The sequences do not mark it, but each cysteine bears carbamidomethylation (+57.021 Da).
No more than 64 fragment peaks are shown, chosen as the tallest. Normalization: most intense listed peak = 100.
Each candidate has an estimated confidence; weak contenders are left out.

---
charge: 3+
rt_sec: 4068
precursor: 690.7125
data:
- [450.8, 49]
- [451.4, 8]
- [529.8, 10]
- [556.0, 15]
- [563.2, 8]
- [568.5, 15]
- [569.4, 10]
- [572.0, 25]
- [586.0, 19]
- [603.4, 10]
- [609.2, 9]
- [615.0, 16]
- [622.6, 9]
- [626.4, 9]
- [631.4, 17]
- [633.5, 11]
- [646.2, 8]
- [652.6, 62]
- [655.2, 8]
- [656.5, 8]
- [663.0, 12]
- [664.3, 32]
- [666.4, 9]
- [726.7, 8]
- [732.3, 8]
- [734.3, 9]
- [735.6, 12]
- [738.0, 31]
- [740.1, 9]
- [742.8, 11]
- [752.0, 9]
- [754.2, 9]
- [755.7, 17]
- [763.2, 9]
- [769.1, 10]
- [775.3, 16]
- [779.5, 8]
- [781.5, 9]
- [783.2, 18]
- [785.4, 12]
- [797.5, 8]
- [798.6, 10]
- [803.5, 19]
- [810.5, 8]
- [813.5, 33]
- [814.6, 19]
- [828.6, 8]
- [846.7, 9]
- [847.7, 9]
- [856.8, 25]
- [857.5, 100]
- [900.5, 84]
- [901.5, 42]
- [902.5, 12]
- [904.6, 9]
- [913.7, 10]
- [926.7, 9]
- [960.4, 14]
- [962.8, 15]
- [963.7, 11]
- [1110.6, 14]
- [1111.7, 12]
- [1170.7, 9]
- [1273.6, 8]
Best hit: DNKPTKIYPLPHCFIVK, 99%
Modifications: only the fixed ones
Molecular formula: C97H152N24O24S
Monoisotopic mass: 2069.1132 Da
Share of listed intensity explained: 41%
Bond coverage: 8 of 16
Protein: Succinate dehydrogenase [ubiquinone] iron-sulfur subunit, mitochondrial (sdh2, P21911)
Residues: 125-141
Taxon: Schizosaccharomyces pombe
Residues whose order the peaks leave open: N2-I7, P9-L10, F14-V16
Assignments: y7++ at 450.8; y9++ at 556.0; b10++ at 586.0; y16+++ at 652.6; y5 at 666.4; b7-H2O at 779.5; b13++ at 783.2; y6-H2O at 785.4; b7 at 797.5; y6 at 803.5; b14++ or y14++ at 856.8; y7 at 900.5; y7 iso1 at 901.5; b8 at 960.4; b16++ at 962.8; y9 at 1110.6; y9 iso1 at 1111.7; b10 at 1170.7; y10 at 1273.6

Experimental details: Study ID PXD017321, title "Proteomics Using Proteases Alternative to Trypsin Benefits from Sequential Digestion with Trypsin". The specimen is from Schizosaccharomyces pombe OY26. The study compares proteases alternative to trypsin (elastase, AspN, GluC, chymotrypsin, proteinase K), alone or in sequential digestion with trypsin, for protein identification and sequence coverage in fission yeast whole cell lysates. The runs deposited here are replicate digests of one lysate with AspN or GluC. Experimental condition: strain: oy26; material: whole cell lysate; extract: in-gel digest with AspN. Digestion protease: Asp-N. These are CID spectra acquired on LTQ Orbitrap Elite. Low-resolution MS/MS; allow 0.5 m/z on fragment masses.